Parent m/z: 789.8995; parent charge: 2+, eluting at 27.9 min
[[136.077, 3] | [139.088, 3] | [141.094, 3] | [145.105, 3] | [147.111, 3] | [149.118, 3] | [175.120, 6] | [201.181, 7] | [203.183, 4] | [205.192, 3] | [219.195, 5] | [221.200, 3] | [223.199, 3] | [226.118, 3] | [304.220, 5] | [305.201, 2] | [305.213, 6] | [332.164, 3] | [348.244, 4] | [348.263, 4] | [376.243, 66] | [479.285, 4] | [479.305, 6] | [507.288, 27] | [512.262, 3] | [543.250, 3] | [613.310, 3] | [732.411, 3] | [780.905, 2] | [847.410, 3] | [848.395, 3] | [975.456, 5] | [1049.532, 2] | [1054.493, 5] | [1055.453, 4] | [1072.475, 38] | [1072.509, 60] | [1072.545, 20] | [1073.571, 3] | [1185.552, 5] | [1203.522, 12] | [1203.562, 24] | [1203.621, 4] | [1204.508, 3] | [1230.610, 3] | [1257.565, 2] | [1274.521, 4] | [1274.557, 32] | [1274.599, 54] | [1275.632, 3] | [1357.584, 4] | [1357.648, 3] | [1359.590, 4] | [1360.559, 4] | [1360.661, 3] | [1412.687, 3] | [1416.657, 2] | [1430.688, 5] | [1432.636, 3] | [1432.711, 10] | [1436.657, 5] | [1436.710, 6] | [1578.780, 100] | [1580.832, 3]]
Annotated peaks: 175.120 (y1), 847.410 (y7), 975.456 (y9), 1072.509 (y10), 1203.562 (y11), 376.243 (b1), 507.288 (b2), 732.411 (b5), 1230.610 (b9), 1054.493 (y10-H2O), 1185.552 (y11-H2O), 1049.532 (b8-H2O), 479.305 (a2), 780.905 (p-H2O^2), 226.118 (int. PGA), 136.077 (Y immonium), 305.213 (cleaved tag)
Sequence: [+304.2054]-AMPGASFTYSSR [99%]
Chemical formula: C62[13C]7H107N18[15N]O21S
Explained intensity: 36%
Bond coverage: 6 of 11
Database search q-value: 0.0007
From protein: Adhesion G protein-coupled receptor E5 (ADGRE1, A0ABI8AS67)
Location: 459-470
Residues the ladder does not order: G4-A5, S6-Y9

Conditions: The sample was taken from Felis catus. Sample details: time: 7 days post-infection. Cleavage enzyme: trypsin. For these measurements the instrument was TripleTOF 5600.